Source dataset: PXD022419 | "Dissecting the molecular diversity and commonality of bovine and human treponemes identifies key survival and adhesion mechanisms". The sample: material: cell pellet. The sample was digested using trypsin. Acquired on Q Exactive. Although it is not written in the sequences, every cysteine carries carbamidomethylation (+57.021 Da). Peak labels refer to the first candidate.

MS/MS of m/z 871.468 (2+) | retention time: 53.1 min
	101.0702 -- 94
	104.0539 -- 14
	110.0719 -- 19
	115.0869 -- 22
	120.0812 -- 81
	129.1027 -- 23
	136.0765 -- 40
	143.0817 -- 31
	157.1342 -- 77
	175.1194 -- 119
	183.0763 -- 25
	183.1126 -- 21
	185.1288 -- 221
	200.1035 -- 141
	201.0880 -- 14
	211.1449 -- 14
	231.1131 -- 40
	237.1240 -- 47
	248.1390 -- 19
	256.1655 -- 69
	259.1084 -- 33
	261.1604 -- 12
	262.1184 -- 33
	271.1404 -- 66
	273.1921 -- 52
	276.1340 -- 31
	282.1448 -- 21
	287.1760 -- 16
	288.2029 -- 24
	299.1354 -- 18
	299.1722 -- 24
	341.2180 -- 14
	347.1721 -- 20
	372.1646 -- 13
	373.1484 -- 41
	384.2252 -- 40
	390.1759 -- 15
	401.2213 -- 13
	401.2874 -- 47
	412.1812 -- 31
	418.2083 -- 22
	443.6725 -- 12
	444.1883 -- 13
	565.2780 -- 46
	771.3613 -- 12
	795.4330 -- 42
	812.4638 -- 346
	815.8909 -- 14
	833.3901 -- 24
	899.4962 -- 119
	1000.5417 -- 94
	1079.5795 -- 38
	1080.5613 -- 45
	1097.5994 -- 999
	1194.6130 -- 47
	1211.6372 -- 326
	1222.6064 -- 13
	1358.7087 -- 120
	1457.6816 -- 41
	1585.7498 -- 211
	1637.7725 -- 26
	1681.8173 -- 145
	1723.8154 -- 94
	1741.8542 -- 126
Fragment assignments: 175.1194 is y1 | 288.2029 is y2 | 401.2874 is y3 | 812.4638 is y7 | 899.4962 is y8 | 1000.5417 is y9 | 1097.5994 is y10 | 1211.6372 is y11 | 1358.7087 is y12 | 185.1288 is b2 | 256.1655 is b3 | 384.2252 is b4 | 795.4330 is y7-NH3 | 1079.5795 is y10-H2O | 1080.5613 is y10-NH3 | 157.1342 is a2 | 115.0869 is int(AA-CO) | 143.0817 is int(AA) | 200.1035 is int(AQ) | 248.1390 is int(QF-CO) | 262.1184 is int(FN) | 271.1404 is int(AAQ) | 276.1340 is int(QF) | 347.1721 is int(AQF) | 390.1759 is int(QFN) | 412.1812 is int(PGQE) | 418.2083 is int(AAQF) | 101.0702 is Q immonium | 120.0812 is F immonium
Putative peptide: LAAQFNPTSPGQELLR [very high, 99%]
Modified residues: none | Elemental formula: C77H124N22O24 | Theoretical neutral mass: 1740.9159 Da | Intensity explained: 71% | Cleavages seen: 11 of 15 | Protein: ABC3 transporter permease protein domain-containing protein (HMPREF9195_02081, A0AA87NNP9) | Order taken from the database: L1-A2, P10-E13